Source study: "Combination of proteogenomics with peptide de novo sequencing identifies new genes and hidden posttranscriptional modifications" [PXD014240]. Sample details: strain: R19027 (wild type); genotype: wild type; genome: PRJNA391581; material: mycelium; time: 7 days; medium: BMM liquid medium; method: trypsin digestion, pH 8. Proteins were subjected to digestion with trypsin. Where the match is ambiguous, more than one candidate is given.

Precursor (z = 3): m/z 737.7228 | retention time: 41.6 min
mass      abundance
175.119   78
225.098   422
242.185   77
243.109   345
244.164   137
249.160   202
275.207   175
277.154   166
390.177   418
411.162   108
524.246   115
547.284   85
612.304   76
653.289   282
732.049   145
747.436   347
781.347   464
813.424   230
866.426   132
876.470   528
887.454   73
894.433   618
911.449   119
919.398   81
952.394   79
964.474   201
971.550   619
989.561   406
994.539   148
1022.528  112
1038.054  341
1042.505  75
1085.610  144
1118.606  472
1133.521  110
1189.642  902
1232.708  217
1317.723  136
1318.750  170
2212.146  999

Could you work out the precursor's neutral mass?
M = (m/z − 1.00728) × 3 = 2210.147 Da.

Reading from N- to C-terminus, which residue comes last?
Lysine, symbol K.

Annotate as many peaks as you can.
275.21: y(2)
747.44: y(7)
876.47: y(8)
989.56: y(9)
1118.61: y(10)
1189.64: y(11)
225.10: b(2)
411.16: b(4)
524.25: b(5)
653.29: b(6)
781.35: b(7)
894.43: b(8)
1022.53: b(9)
547.28: b(10)(2+)
971.55: y(9)-H2O
732.05: prec-NH3(3+)
242.19: int LK

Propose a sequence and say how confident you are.
  HSGELEQLKAELESGQSLKK, 0.99

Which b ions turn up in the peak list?
b2, b4, b5, b6, b7, b8, b9 and b10.